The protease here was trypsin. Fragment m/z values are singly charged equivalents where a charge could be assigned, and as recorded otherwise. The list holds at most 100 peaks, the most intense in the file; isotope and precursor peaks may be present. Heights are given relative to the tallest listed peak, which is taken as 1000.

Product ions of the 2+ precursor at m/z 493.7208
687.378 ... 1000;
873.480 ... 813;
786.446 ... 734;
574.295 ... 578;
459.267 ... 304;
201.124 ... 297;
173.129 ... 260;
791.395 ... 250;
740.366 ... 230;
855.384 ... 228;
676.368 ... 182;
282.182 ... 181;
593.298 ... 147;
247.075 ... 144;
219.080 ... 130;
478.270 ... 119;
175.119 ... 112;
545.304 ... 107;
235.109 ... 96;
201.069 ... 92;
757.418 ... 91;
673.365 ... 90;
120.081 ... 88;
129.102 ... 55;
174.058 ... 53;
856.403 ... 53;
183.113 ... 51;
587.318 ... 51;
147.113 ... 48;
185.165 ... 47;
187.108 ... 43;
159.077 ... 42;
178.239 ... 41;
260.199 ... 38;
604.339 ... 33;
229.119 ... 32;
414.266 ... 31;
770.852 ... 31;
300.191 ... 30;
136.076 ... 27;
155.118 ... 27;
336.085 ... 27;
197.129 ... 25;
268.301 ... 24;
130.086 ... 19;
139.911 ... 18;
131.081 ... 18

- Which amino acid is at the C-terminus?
  Lysine (K).

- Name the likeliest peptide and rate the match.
  MDFDAM[Oxidation]LK 0.99

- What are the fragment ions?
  {"147.113": "y1 +K", "260.199": "y2 +L", "478.270": "y4 +AM[Oxidation]", "593.298": "y5 +D", "740.366": "y6 +F", "247.075": "b2 +MD", "129.102": "y1-H2O", "130.086": "y1-NH3", "676.368": "y6-CH4SO", "791.395": "y7-CH4SO", "219.080": "a2", "120.081": "imm F"}

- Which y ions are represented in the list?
  y1, y2, y4, y5 and y6.